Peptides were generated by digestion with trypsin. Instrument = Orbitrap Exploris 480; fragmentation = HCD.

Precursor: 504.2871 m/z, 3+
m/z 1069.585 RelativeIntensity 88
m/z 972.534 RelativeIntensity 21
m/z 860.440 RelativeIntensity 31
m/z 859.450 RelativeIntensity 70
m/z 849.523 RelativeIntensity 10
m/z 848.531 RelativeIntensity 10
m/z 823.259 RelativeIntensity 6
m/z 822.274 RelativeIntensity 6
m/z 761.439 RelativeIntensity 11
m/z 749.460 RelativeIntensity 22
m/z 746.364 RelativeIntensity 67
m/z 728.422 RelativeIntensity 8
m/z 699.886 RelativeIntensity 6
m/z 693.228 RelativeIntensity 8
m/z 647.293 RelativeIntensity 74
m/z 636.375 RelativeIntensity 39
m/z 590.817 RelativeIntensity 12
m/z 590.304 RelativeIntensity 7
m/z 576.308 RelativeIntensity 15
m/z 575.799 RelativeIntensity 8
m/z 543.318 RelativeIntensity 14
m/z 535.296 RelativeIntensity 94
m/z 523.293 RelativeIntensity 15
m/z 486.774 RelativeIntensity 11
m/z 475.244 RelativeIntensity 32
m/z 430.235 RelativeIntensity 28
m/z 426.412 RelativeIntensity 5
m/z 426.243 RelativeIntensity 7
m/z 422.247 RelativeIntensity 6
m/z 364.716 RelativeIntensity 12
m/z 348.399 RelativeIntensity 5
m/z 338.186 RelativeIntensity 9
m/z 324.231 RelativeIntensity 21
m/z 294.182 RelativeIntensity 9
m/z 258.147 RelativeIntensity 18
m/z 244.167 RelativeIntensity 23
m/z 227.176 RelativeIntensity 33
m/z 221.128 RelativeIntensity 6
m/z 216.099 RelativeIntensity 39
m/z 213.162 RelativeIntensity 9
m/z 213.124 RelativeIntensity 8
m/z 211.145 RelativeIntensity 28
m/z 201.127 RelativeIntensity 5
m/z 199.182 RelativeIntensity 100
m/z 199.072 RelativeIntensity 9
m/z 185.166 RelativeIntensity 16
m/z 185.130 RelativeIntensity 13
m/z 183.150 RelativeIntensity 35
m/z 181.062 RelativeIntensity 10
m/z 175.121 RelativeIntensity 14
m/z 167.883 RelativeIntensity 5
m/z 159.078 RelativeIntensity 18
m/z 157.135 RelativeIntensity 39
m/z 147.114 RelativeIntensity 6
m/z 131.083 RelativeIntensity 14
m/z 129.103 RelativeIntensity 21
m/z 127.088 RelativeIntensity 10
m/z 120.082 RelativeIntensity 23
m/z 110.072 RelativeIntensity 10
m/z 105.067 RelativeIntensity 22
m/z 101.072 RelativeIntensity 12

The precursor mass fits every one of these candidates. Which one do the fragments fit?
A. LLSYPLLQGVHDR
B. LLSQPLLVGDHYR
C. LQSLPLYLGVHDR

Result: B, LLSQPLLVGDHYR. Matching the b and y ions to the spectrum gives 2 for A, 11 for B and 6 for C.

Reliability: confident
Fragment matches: 101.072 -> imm Q, 110.072 -> imm H, 175.121 -> y1, 183.150 -> internal PL-CO, 185.166 -> internal LV-CO, 199.182 -> a2, 201.127 -> internal LS, 211.145 -> internal PL, 213.162 -> internal LV, 216.099 -> internal SQ, 227.176 -> b2, 324.231 -> internal PLL, 338.186 -> y2, 475.244 -> y3, 486.774 -> y8²⁺, 535.296 -> y9²⁺, 590.817 -> y10-NH3²⁺, 647.293 -> y5, 746.364 -> y6, 859.450 -> y7, 972.534 -> y8, 1069.585 -> y9